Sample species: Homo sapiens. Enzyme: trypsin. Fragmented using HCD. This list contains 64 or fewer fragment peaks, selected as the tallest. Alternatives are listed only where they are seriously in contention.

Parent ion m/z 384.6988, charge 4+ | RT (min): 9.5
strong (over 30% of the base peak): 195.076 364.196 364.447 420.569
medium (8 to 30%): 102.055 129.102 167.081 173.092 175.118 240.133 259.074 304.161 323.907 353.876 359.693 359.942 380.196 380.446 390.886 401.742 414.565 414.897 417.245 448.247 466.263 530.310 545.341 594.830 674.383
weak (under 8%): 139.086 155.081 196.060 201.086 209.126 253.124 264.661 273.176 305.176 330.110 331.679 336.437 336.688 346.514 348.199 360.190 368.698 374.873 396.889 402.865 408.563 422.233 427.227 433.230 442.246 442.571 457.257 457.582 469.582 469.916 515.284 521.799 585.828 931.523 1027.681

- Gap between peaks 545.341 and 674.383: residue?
  They sit 129.042 apart, and that matches glutamate (E) (residue mass 129.043).

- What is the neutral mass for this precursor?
  1534.766 Da, found by subtracting 1.00728 from the m/z and multiplying the difference by 4.

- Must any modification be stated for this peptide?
  Yep: oxidation on M2.

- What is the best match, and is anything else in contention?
  EM[+15.9949]AEKEKEKIER
Match confidence: high, 99%
Lower-ranked matches: -

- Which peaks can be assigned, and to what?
  a1 102.055
y1 175.118
y3++ 209.126
b2-H2O 259.074
y4-NH3++ 264.661
y4++ 273.176
y2 304.161
b3-H2O 330.110
y8+++ 353.876
parent-CH4SO++++ 368.698
parent-H2O++++ 380.196
parent-NH3++++ 380.446
y9+++ 396.889
y6++ 401.742
y3 417.245
y10+++ 420.569
y7-H2O++ 457.257
y7++ 466.263
y11+++ 469.582
y11+++ iso1 469.916
internal EKEK 515.284
y8-NH3++ 521.799
y8++ 530.310
y4 545.341
y9-H2O++ 585.828
y9++ 594.830
y5 674.383
y7 931.523

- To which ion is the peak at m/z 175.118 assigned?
  The ion y1 accounts for m/z 175.118: the last residue (R), charge 1+.

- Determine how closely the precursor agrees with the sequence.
  Calculation gives m/z 384.6988, hence an error of 0.0 ppm.